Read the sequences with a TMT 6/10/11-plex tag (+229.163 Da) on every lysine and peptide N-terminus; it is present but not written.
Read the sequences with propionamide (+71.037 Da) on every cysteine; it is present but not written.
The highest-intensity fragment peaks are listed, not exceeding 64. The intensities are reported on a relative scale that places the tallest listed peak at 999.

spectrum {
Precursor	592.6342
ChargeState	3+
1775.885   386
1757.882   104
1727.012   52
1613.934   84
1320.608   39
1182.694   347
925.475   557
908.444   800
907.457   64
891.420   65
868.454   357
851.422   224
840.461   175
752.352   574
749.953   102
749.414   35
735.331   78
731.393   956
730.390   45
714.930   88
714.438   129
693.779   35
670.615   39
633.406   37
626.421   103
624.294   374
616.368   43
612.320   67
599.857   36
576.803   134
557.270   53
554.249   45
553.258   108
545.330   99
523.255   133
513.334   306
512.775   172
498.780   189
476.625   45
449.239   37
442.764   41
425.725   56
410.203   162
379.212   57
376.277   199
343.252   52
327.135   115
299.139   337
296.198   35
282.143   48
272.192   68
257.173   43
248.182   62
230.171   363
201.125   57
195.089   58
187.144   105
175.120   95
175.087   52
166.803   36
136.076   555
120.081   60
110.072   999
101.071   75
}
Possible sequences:
- LW[Oxidation]ADHGVQACFGR: 0.90
Mass error: +1.8 ppm
Protein: Guanine nucleotide-binding protein G(i) subunit alpha-2 (Gnai2, P08752)
Residues: 131-143
Residues whose order the peaks leave open: F11-G12
Fragment annotation: 175.120 y1 | 379.212 y3 | 553.258 y4 | 624.294 y5 | 752.352 y6 | 851.422 y7 | 908.444 y8 | 523.255 y9²⁺ | 343.252 b1 | 545.330 b2 | 616.368 b3 | 731.393 b4 | 868.454 b5 | 925.475 b6 | 512.775 b7²⁺ | 576.803 b8²⁺ | 612.320 b9²⁺ | 735.331 y6-NH3 | 891.420 y8-NH3 | 425.725 b5-H2O²⁺ | 907.457 b6-H2O | 840.461 a5 | 1775.885 precursor | 195.089 HG internal | 101.071 Q immonium | 110.072 H immonium | 120.081 F immonium | 230.171 intact tag

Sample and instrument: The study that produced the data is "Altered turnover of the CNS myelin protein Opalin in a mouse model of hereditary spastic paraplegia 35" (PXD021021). The sample analysed here came from Mus musculus. Conditions of this sample: material: brain myelin; mixed conditions: wild type and FA2H knockout at 6, 13 and 17 months. Digestion: trypsin. For these measurements the instrument was LTQ Orbitrap Velos. Note that fragments of known charge are reported as if singly charged.